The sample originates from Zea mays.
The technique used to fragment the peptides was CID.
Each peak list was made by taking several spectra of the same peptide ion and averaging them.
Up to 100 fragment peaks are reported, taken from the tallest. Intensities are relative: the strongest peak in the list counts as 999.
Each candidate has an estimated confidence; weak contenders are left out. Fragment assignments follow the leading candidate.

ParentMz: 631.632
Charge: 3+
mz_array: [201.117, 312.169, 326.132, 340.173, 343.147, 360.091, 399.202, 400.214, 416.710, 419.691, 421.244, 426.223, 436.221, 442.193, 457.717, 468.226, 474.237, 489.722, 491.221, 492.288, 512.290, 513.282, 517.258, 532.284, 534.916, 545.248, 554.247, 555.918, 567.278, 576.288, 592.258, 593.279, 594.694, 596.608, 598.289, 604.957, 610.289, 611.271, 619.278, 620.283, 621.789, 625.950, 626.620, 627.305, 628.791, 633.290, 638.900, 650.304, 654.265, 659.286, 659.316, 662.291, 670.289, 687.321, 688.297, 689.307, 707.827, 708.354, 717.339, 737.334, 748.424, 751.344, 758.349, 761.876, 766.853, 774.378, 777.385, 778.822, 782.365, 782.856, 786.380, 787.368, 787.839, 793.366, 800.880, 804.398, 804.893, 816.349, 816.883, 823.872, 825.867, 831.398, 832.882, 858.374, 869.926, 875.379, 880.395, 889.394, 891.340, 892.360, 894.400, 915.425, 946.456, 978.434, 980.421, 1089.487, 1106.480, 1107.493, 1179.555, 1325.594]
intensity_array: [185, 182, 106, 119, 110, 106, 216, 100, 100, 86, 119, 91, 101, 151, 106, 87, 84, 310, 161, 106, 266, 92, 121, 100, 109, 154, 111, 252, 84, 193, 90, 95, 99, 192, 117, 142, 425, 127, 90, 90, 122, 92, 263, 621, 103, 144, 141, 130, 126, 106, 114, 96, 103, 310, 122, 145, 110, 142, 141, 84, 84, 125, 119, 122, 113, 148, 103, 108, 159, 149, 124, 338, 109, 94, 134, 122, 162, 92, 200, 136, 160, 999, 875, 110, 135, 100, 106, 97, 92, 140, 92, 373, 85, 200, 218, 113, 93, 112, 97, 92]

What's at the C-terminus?
Arginine, R.

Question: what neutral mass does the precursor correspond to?
It comes to 1891.874 Da, via (m/z − 1.00728) × 3.

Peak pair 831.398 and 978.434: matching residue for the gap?
The observed gap, 147.036, agrees with the residue mass of methionine (M) with oxidation, 147.035.

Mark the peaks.
312.169 y2, 399.202 y3, 512.290 y4, 627.305 y5, 774.378 y6, 831.398 y7, 978.434 y8, 489.722 y8^2, 1106.480 y9, 782.365 y13^2, 832.882 y14^2, 889.394 y15^2, 593.279 y15^3, 688.297 b6, 787.368 b7, 915.425 b8, 610.289 y5-NH3, 457.717 y8-CH4SO^2, 1089.487 y9-NH3, 545.248 y9-NH3^2, 800.880 y14-CH4SO^2, 823.872 y14-H2O^2, 880.395 y15-H2O^2, 670.289 b6-H2O, 782.856 b14-NH3^2, 201.117 a2, 625.950 parent-NH3^3, 1107.493 y9 13C

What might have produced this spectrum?
DITDKDVQM(+15.99)GFDISHR, probability 99%